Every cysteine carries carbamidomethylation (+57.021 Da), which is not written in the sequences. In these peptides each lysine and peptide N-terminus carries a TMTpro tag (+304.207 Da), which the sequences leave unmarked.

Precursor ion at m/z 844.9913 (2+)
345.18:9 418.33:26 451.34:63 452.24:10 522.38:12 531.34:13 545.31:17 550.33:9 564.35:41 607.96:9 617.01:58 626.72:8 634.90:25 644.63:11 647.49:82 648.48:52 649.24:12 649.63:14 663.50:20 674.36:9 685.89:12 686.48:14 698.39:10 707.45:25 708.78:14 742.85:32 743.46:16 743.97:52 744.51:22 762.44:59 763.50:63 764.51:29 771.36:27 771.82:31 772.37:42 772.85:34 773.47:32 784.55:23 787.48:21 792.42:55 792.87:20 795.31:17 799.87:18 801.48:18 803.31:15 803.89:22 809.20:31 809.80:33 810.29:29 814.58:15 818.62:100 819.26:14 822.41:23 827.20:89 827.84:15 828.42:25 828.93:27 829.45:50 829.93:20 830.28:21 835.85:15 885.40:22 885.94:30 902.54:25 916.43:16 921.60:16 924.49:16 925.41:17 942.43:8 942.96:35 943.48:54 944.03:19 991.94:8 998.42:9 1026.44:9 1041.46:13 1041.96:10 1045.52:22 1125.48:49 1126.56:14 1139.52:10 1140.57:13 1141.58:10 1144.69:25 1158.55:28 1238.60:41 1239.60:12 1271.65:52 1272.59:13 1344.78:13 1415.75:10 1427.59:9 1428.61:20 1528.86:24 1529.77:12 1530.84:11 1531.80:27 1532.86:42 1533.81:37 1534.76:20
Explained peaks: 345.18 = y(3) +VAR, 545.31 = y(5) +AE, 674.36 = y(6) +E, 787.48 = y(7) +I, 916.43 = y(8) +E, 1045.52 = y(9) +E, 1158.55 = y(10) +L, 1271.65 = y(11) +L, 418.33 = b(1) +L, 531.34 = b(2) +L, 644.63 = b(3) +L, 902.54 = b(5) +EE, 1144.69 = b(7) +IE, 1344.78 = b(9) +AE, 1140.57 = y(10)-H2O, 835.85 = prec-H2O++, 1141.58 = y(10)-H2O isotope, 1272.59 = y(11) isotope
Assignment: LLLEEIEAEVAR (90%)
Mods: only the fixed ones; Precursor mass error: -0.0 ppm; Bond coverage: 8 of 11; Organism: Streptomyces formicae; Observed mass: 1687.968 Da; Stretches of unproven order: A8-E9, V10-R12

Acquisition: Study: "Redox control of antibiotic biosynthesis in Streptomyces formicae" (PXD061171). Material from Streptomyces formicae was analysed. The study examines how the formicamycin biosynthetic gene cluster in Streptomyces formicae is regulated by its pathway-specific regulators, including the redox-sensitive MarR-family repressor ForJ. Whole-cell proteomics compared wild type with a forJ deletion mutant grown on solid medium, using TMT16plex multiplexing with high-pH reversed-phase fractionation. Recorded for this sample: material: whole-cell biomass; medium: SFM agar; time: 5 days growth. Proteins were digested with trypsin. Data were collected with CID fragmentation on Orbitrap Eclipse. Fragments were measured at unit resolution, so match them within 0.5 m/z.